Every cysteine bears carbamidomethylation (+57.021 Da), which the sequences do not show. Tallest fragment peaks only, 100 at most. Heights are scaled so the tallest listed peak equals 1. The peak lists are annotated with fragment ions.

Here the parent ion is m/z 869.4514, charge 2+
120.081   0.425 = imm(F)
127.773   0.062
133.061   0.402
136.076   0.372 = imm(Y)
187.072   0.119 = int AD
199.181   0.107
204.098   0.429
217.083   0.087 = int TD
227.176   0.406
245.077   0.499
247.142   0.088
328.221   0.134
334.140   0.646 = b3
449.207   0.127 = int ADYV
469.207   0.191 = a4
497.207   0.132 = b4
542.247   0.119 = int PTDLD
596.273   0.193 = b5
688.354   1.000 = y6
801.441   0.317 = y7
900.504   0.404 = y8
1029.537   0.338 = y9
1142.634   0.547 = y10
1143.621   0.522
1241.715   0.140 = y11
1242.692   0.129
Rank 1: FADYVIEVLPTDLDK
How sure: 0.99
PTMs: none
Bonds covered: 7 of 14
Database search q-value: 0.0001
Measured neutral mass: 1736.888 Da

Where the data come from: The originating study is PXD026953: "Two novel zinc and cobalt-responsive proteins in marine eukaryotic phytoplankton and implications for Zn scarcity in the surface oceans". Sample conditions: organism: Thalassiosira pseudonana; strain: CCMP1335; material: whole cells; treatment: zinc added (no cobalt); time: log phase; medium: EDTA-buffered trace metal seawater medium. The peptides result from digestion with trypsin. Instrument used: Q Exactive.